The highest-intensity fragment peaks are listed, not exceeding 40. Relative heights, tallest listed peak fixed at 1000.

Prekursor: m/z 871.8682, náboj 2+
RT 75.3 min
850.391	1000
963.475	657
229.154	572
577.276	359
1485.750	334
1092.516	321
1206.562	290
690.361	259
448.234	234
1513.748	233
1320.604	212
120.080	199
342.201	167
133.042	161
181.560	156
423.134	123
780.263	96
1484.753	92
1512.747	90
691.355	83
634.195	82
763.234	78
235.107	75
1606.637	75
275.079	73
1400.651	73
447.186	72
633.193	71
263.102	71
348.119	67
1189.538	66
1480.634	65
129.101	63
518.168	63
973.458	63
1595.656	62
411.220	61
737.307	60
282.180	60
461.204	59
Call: FDC[Carbamidomethyl]NNEIC[Carbamidomethyl]IERC[Carbamidomethyl]L
How sure: 99%
Calculated mass: 1741.7222 Da
Precursor mass error: -0.2 ppm
Bonds covered: 10 of 12
Protein match: UMP-CMP kinase (CMPK1, P30085)
Ion assignments:
y(6)	850.391
y(7)	963.475
y(4)	577.276
y(8)	1092.516
y(9)	1206.562
y(5)	690.361
y(3)	448.234
y(10)	1320.604
imm(F)	120.080
imm(C(cam))	133.042
b(3)	423.134
b(6)	780.263
b(5)-NH3	634.195
b(6)-NH3	763.234
a(2)	235.107
C[Carbamidomethyl]N internal	275.079
b(2)	263.102
y(9)-NH3	1189.538
y(11)	1480.634
C[Carbamidomethyl]NNE internal	518.168
y(12)	1595.656

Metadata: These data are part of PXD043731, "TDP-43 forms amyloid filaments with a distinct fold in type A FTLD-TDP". The analysed material came from Homo sapiens. The peptides come from proteins digested with chymotrypsin. The measurements used Orbitrap Eclipse as the mass spectrometer and HCD for fragmentation.